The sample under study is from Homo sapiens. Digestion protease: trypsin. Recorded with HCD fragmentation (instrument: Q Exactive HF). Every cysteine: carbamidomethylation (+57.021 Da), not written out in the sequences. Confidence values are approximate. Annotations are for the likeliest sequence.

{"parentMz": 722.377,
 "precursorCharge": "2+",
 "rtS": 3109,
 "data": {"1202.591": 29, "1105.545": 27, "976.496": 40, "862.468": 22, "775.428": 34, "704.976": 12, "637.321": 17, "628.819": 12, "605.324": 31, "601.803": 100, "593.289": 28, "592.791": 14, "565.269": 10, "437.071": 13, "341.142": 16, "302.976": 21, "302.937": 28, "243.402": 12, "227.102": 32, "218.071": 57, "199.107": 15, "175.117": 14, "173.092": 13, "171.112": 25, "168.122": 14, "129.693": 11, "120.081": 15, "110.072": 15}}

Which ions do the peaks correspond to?
601.803: y11++; 976.496: y9; 775.428: y7; 227.102: internal PE; 605.324: y5; 1202.591: y11; 593.289: y11-NH3++; 1105.545: y10; 171.112: b2; 862.468: y8; 637.321: y12++; 341.142: internal PEN; 199.107: internal PE-CO; 175.117: y1; 592.791: y11-H2O++

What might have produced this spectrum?
LGAPENSGISTLER
Estimated confidence: high
Lower-ranked matches: -

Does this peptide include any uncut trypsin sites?
No, none.

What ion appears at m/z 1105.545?
That's y10 at m/z 1105.545, in other words the last 10 residues (ENSGISTLER), charge 1+.

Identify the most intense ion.
Peak m/z 601.803 -> y11++: the last 11 residues (PENSGISTLER), charge 2+.